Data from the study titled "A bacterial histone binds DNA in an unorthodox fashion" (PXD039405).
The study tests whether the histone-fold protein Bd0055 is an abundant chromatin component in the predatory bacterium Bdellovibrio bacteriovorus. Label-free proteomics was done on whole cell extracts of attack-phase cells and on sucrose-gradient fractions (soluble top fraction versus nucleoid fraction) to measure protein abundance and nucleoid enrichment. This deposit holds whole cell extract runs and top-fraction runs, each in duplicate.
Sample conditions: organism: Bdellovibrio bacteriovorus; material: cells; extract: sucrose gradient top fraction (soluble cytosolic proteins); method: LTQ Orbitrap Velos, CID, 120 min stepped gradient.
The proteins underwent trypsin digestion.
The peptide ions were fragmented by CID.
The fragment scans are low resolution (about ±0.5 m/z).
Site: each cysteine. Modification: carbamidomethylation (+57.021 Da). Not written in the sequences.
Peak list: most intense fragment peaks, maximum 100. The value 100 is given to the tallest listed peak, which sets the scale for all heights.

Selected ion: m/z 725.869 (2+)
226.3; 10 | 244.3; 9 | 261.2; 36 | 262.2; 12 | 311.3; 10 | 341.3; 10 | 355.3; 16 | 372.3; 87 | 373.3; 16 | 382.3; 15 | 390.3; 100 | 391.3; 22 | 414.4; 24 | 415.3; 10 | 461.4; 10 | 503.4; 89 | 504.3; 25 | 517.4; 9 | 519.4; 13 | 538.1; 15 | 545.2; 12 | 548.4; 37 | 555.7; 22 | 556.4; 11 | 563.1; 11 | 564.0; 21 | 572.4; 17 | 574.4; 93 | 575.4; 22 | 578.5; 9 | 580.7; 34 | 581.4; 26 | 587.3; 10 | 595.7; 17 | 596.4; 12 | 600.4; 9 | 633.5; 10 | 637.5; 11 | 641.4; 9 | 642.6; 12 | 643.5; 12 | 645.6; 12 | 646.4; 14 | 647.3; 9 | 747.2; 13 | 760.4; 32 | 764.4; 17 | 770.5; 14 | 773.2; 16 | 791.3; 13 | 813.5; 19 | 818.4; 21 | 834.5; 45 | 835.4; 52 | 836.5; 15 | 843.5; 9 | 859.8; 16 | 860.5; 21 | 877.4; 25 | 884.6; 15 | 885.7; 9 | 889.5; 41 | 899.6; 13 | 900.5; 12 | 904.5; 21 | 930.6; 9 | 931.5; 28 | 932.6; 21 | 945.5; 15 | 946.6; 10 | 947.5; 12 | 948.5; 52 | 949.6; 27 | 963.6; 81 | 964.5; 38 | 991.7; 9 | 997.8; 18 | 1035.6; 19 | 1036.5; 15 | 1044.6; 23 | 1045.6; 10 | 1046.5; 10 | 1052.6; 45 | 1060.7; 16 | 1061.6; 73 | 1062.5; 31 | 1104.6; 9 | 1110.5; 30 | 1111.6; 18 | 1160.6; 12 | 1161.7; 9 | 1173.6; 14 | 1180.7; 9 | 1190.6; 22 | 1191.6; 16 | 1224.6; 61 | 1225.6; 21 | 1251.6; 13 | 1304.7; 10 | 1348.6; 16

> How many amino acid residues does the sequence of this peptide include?
Residue count: 12.

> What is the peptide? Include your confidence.
LLNM[Oxidation]EM[Oxidation]LAIENK (prob. 0.99)

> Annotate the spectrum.
* 261.2 = y2 +NK
* 390.3 = y3 +E
* 503.4 = y4 +I
* 574.4 = y5 +A
* 834.5 = y7 +M[Oxidation]L
* 963.6 = y8 +E
* 1110.5 = y9 +M[Oxidation]
* 1224.6 = y10 +N
* 341.3 = b3 +LLN
* 764.4 = b6 +M[Oxidation]EM[Oxidation]
* 877.4 = b7 +L
* 948.5 = b8 +A
* 1061.6 = b9 +I
* 1190.6 = b10 +E
* 1304.7 = b11 +N
* 945.5 = y8-H2O
* 600.4 = b5-NH3
* 931.5 = b8-NH3
* 1044.6 = b9-NH3
* 1173.6 = b10-NH3
* 391.3 = y3 isotope
* 504.3 = y4 isotope
* 575.4 = y5 isotope
* 932.6 = b8-NH3 isotope
* 946.6 = y8-H2O isotope
* 949.6 = b8 isotope
* 964.5 = y8 isotope
* 1045.6 = b9-NH3 isotope
* 1062.5 = b9 isotope
* 1111.6 = y9 isotope
* 1191.6 = b10 isotope
* 1225.6 = y10 isotope